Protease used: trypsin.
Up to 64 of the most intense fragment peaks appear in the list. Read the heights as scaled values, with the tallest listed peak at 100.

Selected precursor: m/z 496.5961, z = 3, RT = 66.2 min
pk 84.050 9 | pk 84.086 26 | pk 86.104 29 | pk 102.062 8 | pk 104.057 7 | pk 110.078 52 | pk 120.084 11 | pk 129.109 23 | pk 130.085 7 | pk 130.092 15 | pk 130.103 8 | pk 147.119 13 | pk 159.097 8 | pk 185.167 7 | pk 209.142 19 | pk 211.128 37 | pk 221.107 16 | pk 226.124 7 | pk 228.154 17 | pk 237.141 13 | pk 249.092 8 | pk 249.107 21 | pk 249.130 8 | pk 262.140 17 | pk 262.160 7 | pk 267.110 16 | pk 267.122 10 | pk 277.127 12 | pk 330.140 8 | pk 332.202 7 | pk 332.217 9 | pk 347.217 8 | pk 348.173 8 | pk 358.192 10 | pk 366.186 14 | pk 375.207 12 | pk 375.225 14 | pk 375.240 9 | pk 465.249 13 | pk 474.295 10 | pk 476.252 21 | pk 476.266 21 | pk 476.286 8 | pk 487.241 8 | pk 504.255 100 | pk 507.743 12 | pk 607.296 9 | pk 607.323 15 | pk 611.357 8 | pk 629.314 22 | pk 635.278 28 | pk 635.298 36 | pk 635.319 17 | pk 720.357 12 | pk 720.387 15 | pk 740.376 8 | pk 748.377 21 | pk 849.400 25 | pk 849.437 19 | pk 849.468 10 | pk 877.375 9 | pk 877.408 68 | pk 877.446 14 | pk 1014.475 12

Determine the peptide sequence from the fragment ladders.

For precursor m/z 496.5961 and charge 3+: neutral mass 1486.766 Da.

y ladder, read from the C-terminal end, beginning with water plus a proton (19.018):
y2 262.140: +243.122 = a gap that could be D + K, or R + S
y3 375.225: +113.085 = L/I
y4 474.295: +99.070 = V
y5 611.357: +137.062 = H
Remainder from the last y ion to MH+: 876.42 = residues left unassigned

Stepping through the b ions from the N-terminus, beginning from a proton (1.007):
b2 228.154: +227.147 = a gap that could be A + R, or K + V, or L/I + N, or Q + V
b3 375.207: +147.053 = F
b4 504.255: +129.048 = E
b5 635.298: +131.043 = M
b6 748.377: +113.079 = L/I
b7 877.408: +129.031 = E
b8 1014.475: +137.067 = H

Combined: <gap 227.147>FEMLEHVL<gap 243.122>. These steps give only the mass of each gap. I and L are not distinguished.

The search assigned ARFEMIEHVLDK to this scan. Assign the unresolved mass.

The gap of 227.147 is AR, calculated 227.138.
The gap of 243.122 is DK, calculated 243.122.
Its calculated mass is 1486.760 Da, and the precursor gives 1486.766.

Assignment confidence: confident
Explained peaks:
- y1-NH3, 130.085
- b2, 228.154
- y2, 262.140
- a3, 347.217
- b3-NH3, 358.192
- b6-NH3++, 366.186
- b3, 375.207
- y3, 375.225
- HVLD internal, 465.249
- y4, 474.295
- a4, 476.266
- b4-NH3, 487.241
- b4, 504.255
- b8++, 507.743
- a5, 607.296
- y5, 611.357
- b5, 635.298
- a6, 720.387
- y6, 740.376
- b6, 748.377
- a7, 849.437
- b7, 877.408
- b8, 1014.475